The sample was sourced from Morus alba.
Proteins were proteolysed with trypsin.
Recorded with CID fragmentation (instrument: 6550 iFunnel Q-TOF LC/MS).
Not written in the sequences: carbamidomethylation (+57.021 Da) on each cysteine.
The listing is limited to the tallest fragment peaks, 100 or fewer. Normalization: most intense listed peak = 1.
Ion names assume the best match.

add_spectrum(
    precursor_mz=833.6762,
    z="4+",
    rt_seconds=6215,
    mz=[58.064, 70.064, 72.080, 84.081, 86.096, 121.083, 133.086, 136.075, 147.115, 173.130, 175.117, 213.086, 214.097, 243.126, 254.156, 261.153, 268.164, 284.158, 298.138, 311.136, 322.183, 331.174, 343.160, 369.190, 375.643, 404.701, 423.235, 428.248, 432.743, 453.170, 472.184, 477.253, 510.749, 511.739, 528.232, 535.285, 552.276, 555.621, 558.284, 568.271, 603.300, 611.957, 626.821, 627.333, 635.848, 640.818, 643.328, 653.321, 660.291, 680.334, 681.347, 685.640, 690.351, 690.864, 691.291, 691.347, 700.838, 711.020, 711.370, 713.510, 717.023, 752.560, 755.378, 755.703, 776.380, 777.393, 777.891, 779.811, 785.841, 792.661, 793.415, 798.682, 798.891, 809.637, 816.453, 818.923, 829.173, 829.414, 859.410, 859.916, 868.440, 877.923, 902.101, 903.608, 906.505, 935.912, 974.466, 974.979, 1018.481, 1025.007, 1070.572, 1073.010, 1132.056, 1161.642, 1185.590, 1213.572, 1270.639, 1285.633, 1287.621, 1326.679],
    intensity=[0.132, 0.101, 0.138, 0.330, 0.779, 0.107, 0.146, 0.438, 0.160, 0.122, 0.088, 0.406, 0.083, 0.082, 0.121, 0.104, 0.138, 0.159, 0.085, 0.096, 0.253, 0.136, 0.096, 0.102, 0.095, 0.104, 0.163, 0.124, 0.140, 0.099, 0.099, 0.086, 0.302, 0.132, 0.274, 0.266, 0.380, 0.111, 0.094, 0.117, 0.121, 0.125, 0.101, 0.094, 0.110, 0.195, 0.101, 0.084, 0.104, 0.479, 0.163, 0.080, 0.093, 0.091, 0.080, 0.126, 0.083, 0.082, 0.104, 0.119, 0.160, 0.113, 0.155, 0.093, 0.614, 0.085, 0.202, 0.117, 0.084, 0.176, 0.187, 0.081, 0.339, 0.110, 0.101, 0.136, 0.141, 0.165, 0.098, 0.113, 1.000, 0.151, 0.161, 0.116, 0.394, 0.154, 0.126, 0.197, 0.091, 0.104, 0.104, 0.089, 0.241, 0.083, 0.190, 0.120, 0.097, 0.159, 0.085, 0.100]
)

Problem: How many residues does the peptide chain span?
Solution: The peptide has 30 residues.

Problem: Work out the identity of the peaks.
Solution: y1 +R at 175.117; y2 +F at 322.183; y3 +T at 423.235; y4 +E at 552.276; y5 +Q at 680.334; y6 +L at 793.415; y7 +L at 906.505; y8^2 +Y at 535.285; y10 +TD at 1285.633; y10^2 at 643.328; y13^2 +PDV at 798.891; b3 +RPD at 369.190; b10^2 at 510.749; b12^2 +IF at 640.818; b13^2 +V at 690.351; b15^2 +GD at 776.380; b16^3 +L at 555.621; b17^2 +A at 868.440; b19^2 +PD at 974.466; b22^2 +VTD at 1132.056; b23^2 +Y at 1213.572; b25^2 +LL at 1326.679; b11-H2O^2 at 558.284; b13-H2O^2 at 681.347; b17-NH3^2 at 859.916; prec-H2O^4 at 829.173; prec-NH3^4 at 829.414; int(PD) at 213.086; int(PDVTD) at 528.232; int(PDVTDY) at 691.291; imm(P) at 70.064; imm(V) at 72.080; imm(L/I) at 86.096; imm(Y) at 136.075

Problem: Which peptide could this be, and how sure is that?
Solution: RPDAAGVEHSIFVGDLAPDVTDYLLQETFR
Certainty: 0.99

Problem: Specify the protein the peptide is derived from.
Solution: Polyadenylate-binding protein RBP47B (L484_017881, W9SPF1, Morus notabilis), residues 122 to 151.